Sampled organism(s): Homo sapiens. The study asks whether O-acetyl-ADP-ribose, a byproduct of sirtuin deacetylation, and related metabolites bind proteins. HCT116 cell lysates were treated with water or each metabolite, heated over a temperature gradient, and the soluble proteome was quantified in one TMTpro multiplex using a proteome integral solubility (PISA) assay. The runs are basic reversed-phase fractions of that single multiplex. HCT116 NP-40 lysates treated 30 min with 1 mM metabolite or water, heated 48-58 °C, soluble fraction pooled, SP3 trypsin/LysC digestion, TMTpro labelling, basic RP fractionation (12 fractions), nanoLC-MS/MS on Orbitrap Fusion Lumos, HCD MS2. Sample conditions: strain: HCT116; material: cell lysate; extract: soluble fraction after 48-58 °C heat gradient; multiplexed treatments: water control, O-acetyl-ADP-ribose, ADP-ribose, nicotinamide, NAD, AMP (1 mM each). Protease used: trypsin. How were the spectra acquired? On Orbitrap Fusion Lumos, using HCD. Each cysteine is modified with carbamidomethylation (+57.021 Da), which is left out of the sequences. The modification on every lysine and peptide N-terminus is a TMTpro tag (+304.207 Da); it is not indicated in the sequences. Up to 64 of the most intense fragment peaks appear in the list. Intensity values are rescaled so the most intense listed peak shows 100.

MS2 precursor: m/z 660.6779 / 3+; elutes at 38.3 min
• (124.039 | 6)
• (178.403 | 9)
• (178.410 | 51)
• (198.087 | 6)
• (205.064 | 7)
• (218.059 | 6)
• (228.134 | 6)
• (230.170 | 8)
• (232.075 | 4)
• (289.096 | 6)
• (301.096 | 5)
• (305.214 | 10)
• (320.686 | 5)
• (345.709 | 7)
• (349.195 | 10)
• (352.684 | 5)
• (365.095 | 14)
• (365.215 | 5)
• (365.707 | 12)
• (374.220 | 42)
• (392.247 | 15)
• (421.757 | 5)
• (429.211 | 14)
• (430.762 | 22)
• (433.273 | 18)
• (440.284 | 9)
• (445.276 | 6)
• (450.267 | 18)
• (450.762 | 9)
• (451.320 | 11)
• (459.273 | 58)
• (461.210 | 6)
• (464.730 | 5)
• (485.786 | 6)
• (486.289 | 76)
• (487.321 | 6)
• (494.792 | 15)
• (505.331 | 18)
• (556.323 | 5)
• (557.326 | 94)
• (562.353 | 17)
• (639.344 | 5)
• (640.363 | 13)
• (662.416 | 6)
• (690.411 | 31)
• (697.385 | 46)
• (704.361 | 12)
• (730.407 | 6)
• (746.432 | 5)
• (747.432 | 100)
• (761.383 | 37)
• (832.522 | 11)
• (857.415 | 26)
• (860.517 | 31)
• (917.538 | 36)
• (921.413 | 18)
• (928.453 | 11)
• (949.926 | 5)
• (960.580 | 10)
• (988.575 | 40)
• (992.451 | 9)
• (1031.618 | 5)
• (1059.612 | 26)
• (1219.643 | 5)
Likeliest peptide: VQSQLQAM(+15.99)QENVER [90%]
Calculated mass: 1979.0067 Da
Error: +2.6 ppm
Intensity explained: 29%
Bonds covered: 4 of 13
Organism: Homo sapiens
Assigned peaks: y7 = 921.41 | y7²⁺ = 461.21 | y8 = 992.45 | b4 = 747.43 | b5 = 860.52 | b6 = 988.58 | b7 = 1059.61 | y7-CH4SO = 857.42 | y7-CH4SO²⁺ = 429.21 | y8-CH4SO = 928.45 | b4-NH3 = 730.41 | a5 = 832.52 | a6 = 960.58 | a7 = 1031.62 | prec-CH4SO³⁺ = 639.34 | intact tag = 305.21